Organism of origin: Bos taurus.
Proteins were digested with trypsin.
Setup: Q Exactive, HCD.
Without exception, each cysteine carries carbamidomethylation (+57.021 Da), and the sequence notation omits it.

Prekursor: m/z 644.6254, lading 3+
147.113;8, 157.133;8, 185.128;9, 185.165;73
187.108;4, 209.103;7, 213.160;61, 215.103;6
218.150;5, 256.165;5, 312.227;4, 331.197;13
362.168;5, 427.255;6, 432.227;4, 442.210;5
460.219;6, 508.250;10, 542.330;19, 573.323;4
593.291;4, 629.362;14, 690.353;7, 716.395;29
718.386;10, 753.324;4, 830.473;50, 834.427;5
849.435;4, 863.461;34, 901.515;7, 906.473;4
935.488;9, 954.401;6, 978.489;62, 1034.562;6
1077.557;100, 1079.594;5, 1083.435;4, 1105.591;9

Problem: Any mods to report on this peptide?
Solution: No, none.

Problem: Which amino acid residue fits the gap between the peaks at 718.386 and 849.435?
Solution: For a gap of 131.049, the match is methionine (M), with residue mass 131.040.

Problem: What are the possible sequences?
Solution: EAHGLPIMESNCFDPSK, near certain

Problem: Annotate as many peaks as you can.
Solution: {"147.113": "y1", "331.197": "y3", "593.291": "y5", "753.324": "y6", "954.401": "y8", "1083.435": "y9", "508.250": "b5", "718.386": "b7", "849.435": "b8", "215.103": "y4-NH3^2"}
Probable co-eluting peptide: VIVDFSSPNIAK, 2+, precursor 645.36. Ions: b2 213.160, y2 218.150, b3 312.227, b4 427.255, y5 542.330, y6 629.362, y7 716.395, y8 863.461, y9 978.489, y10 1077.557